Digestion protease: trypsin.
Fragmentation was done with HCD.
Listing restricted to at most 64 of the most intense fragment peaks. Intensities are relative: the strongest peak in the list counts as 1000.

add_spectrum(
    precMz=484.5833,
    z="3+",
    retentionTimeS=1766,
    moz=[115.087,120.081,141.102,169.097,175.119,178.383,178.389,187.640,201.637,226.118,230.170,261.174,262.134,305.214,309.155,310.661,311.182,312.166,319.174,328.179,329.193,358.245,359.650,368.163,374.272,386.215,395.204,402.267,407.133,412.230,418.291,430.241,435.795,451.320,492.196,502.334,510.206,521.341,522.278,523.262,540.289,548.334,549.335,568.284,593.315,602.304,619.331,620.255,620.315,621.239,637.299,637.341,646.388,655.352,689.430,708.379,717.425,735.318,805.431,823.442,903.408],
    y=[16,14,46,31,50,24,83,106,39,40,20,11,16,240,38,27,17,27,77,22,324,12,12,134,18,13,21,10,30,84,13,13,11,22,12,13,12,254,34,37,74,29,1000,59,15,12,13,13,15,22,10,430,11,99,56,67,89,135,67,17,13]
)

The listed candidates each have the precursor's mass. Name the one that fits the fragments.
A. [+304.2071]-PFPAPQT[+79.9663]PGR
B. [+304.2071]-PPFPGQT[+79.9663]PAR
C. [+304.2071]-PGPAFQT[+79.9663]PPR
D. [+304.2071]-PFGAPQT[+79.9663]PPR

Final answer: A, [+304.2071]-PFPAPQT[+79.9663]PGR. A count of matched b and y ions gives 10 for A, 3 for B, 2 for C and 4 for D.

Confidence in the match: 0.99
Peak labels:
| m/z | ion |
|---|---|
| 120.081 | Imm-F |
| 141.102 | internal PA-CO |
| 169.097 | internal PA |
| 175.119 | y1 |
| 226.118 | internal PQ |
| 305.214 | whole tag |
| 311.182 | y3-H2O |
| 312.166 | y3-NH3 |
| 319.174 | y6-H3PO4++ |
| 329.193 | y3 |
| 359.650 | y6-NH3++ |
| 368.163 | y6++ |
| 374.272 | a1 |
| 402.267 | b1 |
| 407.133 | internal PQT[+79.9663] |
| 412.230 | y4-H3PO4 |
| 492.196 | y4-H2O |
| 510.206 | y4 |
| 521.341 | a2 |
| 540.289 | y5-H3PO4 |
| 549.335 | b2 |
| 620.255 | y5-H2O |
| 621.239 | y5-NH3 |
| 637.341 | y6-H3PO4 |
| 646.388 | b3 |
| 689.430 | a4 |
| 708.379 | y7-H3PO4 |
| 717.425 | b4 |
| 735.318 | y6 |
| 805.431 | y8-H3PO4 |
| 903.408 | y8 |